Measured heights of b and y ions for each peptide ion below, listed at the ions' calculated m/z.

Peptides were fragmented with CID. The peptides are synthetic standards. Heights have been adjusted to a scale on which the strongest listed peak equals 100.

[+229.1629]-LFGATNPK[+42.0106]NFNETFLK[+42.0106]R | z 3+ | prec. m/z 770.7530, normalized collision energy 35
229.658 / 5 (y3++); 343.254 / 5 (b1); 345.224 / 12 (y2); 458.309 / 18 (y3); 490.323 / 4 (b2); 547.344 / 3 (b3)
548.793 / 3 (y8++); 550.819 / 8 (b8++); 605.377 / 22 (y4); 607.840 / 6 (b9++); 618.381 / 5 (b4); 681.374 / 41 (b10++)
706.425 / 21 (y5); 719.429 / 12 (b5); 738.396 / 9 (b11++); 739.394 / 100 (y11++); 796.415 / 7 (y12++); 802.917 / 42 (b12++)
833.472 / 75 (b6); 835.467 / 21 (y6); 846.939 / 3 (y13++); 853.441 / 13 (b13++); 882.457 / 2 (y14++); 910.968 / 4 (y15++)
926.975 / 6 (b14++); 930.525 / 2 (b7); 949.510 / 16 (y7); 983.517 / 13 (b15++); 984.502 / 7 (y16++); 1068.570 / 19 (b16++)
1096.579 / 13 (y8); 1100.630 / 7 (b8); 1210.621 / 12 (y9); 1214.673 / 4 (b9); 1361.741 / 5 (b10)

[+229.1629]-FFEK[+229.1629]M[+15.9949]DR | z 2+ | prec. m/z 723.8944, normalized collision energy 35
636.839 / 80 (b6++); 653.350 / 40 (b3); 794.439 / 20 (y4); 1272.670 / 100 (b6)

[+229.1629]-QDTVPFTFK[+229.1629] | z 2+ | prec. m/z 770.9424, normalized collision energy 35
358.229 / 7 (b1); 376.276 / 10 (y1); 473.256 / 38 (b2); 523.344 / 8 (y2); 574.303 / 27 (b3); 624.392 / 9 (y3)
673.372 / 45 (b4); 868.513 / 100 (y5); 917.493 / 4 (b6); 967.581 / 9 (y6); 1018.541 / 3 (b7); 1068.629 / 29 (y7)
1165.609 / 4 (b8); 1183.656 / 10 (y8)

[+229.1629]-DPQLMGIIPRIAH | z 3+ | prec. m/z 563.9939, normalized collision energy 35
297.180 / 6 (y5++); 345.197 / 9 (b1); 353.722 / 3 (y6++); 410.264 / 1 (y7++); 438.774 / 7 (y8++); 496.299 / 3 (y4)
504.295 / 9 (y9++); 570.308 / 19 (b3); 593.352 / 87 (y5); 624.866 / 3 (y11++); 673.392 / 3 (y12++); 675.892 / 1 (b10++)
683.393 / 35 (b4); 706.436 / 34 (y6); 732.434 / 6 (b11++); 767.952 / 100 (b12++); 814.433 / 7 (b5); 819.520 / 6 (y7)
871.455 / 30 (b6); 876.541 / 32 (y8); 984.539 / 17 (b7); 1007.582 / 6 (y9); 1097.623 / 3 (b8)

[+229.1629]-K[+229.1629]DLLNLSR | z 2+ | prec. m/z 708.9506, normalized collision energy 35
245.143 / 2 (y4++); 262.151 / 3 (y2); 301.685 / 2 (y5++); 358.227 / 4 (y6++); 375.235 / 5 (y3); 415.740 / 2 (y7++)
464.815 / 16 (b4++); 489.278 / 9 (y4); 521.837 / 61 (b5++); 578.379 / 44 (b6++); 587.428 / 28 (b1); 602.362 / 23 (y5)
621.895 / 64 (b7++); 702.455 / 84 (b2); 715.446 / 100 (y6); 815.539 / 19 (b3); 830.473 / 22 (y7); 928.623 / 13 (b4)
1042.666 / 23 (b5); 1155.750 / 12 (b6); 1242.782 / 45 (b7)

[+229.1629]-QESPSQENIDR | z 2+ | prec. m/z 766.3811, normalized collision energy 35
290.146 / 1 (y2); 358.229 / 27 (b1); 403.230 / 2 (y3); 431.207 / 2 (y7++); 479.733 / 3 (y8++); 487.271 / 62 (b2)
517.273 / 36 (y4); 523.249 / 1 (y9++); 574.303 / 59 (b3); 587.770 / 4 (y10++); 646.315 / 9 (y5); 671.356 / 4 (b4)
758.388 / 37 (b5); 774.374 / 3 (y6); 861.406 / 5 (y7); 886.447 / 20 (b6); 958.459 / 59 (y8); 1015.489 / 49 (b7)
1045.491 / 84 (y9); 1129.532 / 22 (b8); 1174.533 / 39 (y10); 1242.616 / 12 (b9); 1357.643 / 100 (b10)